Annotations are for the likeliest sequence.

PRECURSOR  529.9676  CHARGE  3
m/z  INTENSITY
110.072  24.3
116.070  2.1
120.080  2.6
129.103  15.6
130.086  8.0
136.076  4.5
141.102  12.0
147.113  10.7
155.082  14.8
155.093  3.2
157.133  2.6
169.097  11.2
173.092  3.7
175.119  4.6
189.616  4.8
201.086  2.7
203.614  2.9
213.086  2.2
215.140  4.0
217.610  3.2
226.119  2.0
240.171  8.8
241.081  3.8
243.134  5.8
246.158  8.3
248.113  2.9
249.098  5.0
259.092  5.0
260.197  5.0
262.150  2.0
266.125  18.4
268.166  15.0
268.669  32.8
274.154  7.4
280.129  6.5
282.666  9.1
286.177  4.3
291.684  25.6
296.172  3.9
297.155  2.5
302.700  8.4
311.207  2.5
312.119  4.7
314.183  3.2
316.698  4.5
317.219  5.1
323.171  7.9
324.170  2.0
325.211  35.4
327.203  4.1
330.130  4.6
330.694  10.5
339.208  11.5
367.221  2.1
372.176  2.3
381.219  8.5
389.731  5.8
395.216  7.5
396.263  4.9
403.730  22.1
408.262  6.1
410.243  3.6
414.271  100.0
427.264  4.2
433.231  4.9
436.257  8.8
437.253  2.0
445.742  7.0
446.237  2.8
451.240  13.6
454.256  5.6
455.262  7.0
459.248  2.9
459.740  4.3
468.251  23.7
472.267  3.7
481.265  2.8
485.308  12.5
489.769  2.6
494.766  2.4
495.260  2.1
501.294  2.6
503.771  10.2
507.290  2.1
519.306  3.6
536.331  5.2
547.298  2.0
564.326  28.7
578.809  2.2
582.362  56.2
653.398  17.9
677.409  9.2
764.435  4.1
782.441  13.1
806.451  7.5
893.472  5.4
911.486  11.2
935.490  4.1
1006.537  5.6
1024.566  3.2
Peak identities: 147.113 -> y1+ +K, 260.197 -> y2+ +I, 317.219 -> y3+ +G, 414.271 -> y4+ +P, 485.308 -> y5+ +A, 582.362 -> y6+ +P, 291.684 -> y6++, 653.398 -> y7+ +A, 327.203 -> y7++, 782.441 -> y8+ +E, 911.486 -> y9+ +E, 1024.566 -> y10+ +I, 266.125 -> b2+ +HQ, 451.240 -> b3+ +K(cam), 564.326 -> b4+ +I, 282.666 -> b4++, 677.409 -> b5+ +I, 339.208 -> b5++, 806.451 -> b6+ +E, 403.730 -> b6++, 935.490 -> b7+ +E, 468.251 -> b7++, 1006.537 -> b8+ +A, 503.771 -> b8++, 129.103 -> y1-H2O+, 130.086 -> y1-NH3+, 396.263 -> y4-H2O+, 764.435 -> y8-H2O+, 893.472 -> y9-H2O+, 248.113 -> b2-H2O+, 249.098 -> b2-NH3+, 433.231 -> b3-H2O+, 217.610 -> b3-NH3++, 547.298 -> b4-NH3+, 274.154 -> b4-NH3++, 330.694 -> b5-NH3++, 395.216 -> b6-NH3++, 459.248 -> b7-H2O++, 459.740 -> b7-NH3++, 494.766 -> b8-H2O++, 495.260 -> b8-NH3++, 578.809 -> b10-H2O++, 536.331 -> a4+, 141.102 -> int. AP-CO, 155.082 -> int. PG, 169.097 -> int. AP, 173.092 -> int. EA-CO, 201.086 -> int. EA, 215.140 -> int. IE-CO, 226.119 -> int. APG, 241.081 -> int. EE-H2O, 243.134 -> int. IE, 259.092 -> int. EE, 268.166 -> int. PGI, 312.119 -> int. EEA-H2O, 314.183 -> int. QK(cam), 323.171 -> int. PAPG, 330.130 -> int. EEA, 372.176 -> int. IEE, 427.264 -> int. QK(cam)I, 436.257 -> int. PAPGI, 110.072 -> imm(H)
Likeliest peptide: HQK(cam)IIEEAPAPGIK
Posterior probability: 0.90
PTMs: carbamidomethylation on K3
Molecular formula: C71H118N20O21
Calculated mass: 1586.8780 Da
Precursor mass error: +1.8 ppm
Intensity explained: 75%
Cleavages seen: 12 of 13
Organism: Homo sapiens
Residues whose order the peaks leave open: H1-Q2

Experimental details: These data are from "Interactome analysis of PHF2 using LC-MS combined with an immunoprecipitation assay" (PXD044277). Taxon: Homo sapiens. The sample: strain: HepG2; material: cells; genotype: overexpression of Flag/SBP-tagged PHF2; extract: streptavidin affinity pull-down; treatment: bait: Flag/SBP-PHF2. The protein sample was treated with trypsin for digestion. The instrument was Q Exactive, and the fragmentation method was HCD.